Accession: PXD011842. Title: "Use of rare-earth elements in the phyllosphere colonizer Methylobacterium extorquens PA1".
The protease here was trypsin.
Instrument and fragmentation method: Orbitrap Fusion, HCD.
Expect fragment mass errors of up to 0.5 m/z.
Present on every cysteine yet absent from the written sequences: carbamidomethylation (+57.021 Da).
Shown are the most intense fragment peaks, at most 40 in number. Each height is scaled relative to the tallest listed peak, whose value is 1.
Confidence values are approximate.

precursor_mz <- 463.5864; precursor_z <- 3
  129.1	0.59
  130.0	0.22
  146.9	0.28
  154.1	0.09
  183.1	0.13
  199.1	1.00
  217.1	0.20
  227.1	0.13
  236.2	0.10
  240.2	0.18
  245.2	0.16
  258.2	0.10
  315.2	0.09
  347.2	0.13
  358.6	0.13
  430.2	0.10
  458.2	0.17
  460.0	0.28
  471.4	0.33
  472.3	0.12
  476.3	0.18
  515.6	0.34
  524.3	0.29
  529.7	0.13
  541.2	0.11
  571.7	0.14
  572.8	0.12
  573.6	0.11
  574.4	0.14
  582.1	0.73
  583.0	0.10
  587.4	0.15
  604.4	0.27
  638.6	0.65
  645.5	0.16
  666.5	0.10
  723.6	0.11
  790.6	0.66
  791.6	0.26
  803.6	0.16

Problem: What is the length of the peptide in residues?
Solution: Number of residues: 11.

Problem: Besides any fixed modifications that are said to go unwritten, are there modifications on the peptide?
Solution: None.

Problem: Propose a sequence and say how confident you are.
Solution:
  LIDEKWQESLK, very high

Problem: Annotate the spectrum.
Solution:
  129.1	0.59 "y1-H2O"
  130.0	0.22 "unknown"
  146.9	0.28 "unknown"
  154.1	0.09 "unknown"
  183.1	0.13 "unknown"
  199.1	1.00 "a2"
  217.1	0.20 "unknown"
  227.1	0.13 "b2"
  236.2	0.10 "unknown"
  240.2	0.18 "unknown"
  245.2	0.16 "unknown"
  258.2	0.10 "unknown"
  315.2	0.09 "unknown"
  347.2	0.13 "y3"
  358.6	0.13 "unknown"
  430.2	0.10 "unknown"
  458.2	0.17 "unknown"
  460.0	0.28 "y7^2"
  471.4	0.33 "b4"
  472.3	0.12 "b4 13C"
  476.3	0.18 "y4"
  515.6	0.34 "unknown"
  524.3	0.29 "y8^2"
  529.7	0.13 "unknown"
  541.2	0.11 "unknown"
  571.7	0.14 "unknown"
  572.8	0.12 "unknown"
  573.6	0.11 "unknown"
  574.4	0.14 "unknown"
  582.1	0.73 "y9^2"
  583.0	0.10 "unknown"
  587.4	0.15 "unknown"
  604.4	0.27 "y5"
  638.6	0.65 "y10^2"
  645.5	0.16 "unknown"
  666.5	0.10 "unknown"
  723.6	0.11 "unknown"
  790.6	0.66 "y6"
  791.6	0.26 "y6 13C"
  803.6	0.16 "unknown"

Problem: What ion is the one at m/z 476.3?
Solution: It is y4 at m/z 476.3: the last 4 residues (ESLK), charge 1+.

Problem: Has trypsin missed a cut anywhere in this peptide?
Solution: Missed cleavage count: 1; located after K5.

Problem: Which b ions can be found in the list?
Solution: b2 and b4.